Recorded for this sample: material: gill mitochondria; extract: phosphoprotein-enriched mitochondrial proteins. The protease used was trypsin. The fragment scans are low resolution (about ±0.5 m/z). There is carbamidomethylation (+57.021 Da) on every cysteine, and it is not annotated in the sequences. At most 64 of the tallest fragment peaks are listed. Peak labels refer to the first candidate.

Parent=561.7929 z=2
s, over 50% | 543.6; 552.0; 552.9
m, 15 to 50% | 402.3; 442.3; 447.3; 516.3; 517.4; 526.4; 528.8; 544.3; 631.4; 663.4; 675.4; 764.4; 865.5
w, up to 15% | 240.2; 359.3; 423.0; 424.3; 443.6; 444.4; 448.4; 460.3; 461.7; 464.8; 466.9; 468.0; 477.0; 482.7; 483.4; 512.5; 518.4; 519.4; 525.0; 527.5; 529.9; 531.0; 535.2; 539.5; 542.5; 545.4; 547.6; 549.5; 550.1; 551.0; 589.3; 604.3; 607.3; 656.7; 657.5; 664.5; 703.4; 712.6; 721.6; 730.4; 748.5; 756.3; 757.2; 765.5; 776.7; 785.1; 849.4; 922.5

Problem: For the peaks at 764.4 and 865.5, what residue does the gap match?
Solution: That is a gap of 101.1, so it matches threonine (T) (residue mass 101.0).

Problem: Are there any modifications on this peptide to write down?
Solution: Modifications to report: none.

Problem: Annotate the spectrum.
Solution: 402.3 -> y4; 516.3 -> y5 +N; 663.4 -> y6 +F; 764.4 -> y7 +T; 865.5 -> y8 +T; 359.3 -> b4; 460.3 -> b5 +T; 607.3 -> b6 +F; 240.2 -> b3-H2O; 442.3 -> b5-H2O; 589.3 -> b6-H2O; 703.4 -> b7-H2O; 552.9 -> p-H2O^2; 664.5 -> y6 13C; 765.5 -> y7 13C

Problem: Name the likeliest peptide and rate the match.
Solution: GTVTTFNPGTK
Match confidence: high

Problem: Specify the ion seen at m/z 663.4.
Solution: m/z: 663.4 | Ion: y6 | Description: the last 6 residues (FNPGTK), charge 1+

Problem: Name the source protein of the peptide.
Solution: CARD domain-containing protein (A0A8W8LDD1), residues 1033 to 1043; the same sequence is also encoded elsewhere (other genes: 1).

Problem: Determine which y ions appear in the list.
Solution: y4, y5, y6, y7 and y8.

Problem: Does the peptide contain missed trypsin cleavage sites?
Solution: No site was missed.